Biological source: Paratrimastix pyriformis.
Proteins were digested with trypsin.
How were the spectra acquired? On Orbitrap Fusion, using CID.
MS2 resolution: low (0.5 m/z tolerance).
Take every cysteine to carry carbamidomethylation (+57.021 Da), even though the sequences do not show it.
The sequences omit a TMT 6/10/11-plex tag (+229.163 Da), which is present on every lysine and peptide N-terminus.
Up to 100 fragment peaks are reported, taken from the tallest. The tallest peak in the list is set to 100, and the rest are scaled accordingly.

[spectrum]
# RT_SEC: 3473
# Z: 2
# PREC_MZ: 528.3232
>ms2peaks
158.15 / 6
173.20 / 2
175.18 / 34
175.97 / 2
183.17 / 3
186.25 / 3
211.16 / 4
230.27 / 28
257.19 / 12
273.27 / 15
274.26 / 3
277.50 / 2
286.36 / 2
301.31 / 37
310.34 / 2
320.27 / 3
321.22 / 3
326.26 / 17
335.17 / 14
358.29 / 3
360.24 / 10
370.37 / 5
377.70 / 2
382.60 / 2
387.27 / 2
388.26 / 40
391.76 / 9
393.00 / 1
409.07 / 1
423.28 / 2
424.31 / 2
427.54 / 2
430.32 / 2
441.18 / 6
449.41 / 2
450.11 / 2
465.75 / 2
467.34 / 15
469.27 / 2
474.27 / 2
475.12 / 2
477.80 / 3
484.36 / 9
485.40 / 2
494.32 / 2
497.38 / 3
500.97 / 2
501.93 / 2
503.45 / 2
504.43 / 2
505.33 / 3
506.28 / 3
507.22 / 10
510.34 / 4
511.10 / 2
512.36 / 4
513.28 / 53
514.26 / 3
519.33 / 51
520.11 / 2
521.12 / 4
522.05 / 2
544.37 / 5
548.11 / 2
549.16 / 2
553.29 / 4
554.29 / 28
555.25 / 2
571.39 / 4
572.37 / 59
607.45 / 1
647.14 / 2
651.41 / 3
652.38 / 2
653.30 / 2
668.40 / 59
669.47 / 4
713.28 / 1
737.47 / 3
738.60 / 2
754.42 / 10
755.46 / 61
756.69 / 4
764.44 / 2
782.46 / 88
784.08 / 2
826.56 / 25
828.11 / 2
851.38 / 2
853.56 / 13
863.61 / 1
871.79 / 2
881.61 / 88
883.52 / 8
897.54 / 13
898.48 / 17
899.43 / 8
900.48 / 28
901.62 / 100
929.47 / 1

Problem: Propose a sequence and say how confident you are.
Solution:
  ASPSPLVR | 99%

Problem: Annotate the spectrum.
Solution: 158.15 [y1-NH3], 175.18 [y1], 257.19 [y2-NH3], 273.27 [a1], 274.26 [y2], 301.31 [b1], 360.24 [a2], 388.26 [b2], 467.34 [b3-H2O or y4-NH3], 484.36 [y4], 519.33 [precursor-H2O²⁺], 544.37 [a4], 553.29 [y5-H2O], 554.29 [b4-H2O or y5-NH3], 571.39 [y5], 572.37 [b4], 668.40 [y6], 737.47 [y7-H2O], 738.60 [y7-H2O isotope], 755.46 [y7], 782.46 [b6], 853.56 [a7], 881.61 [b7]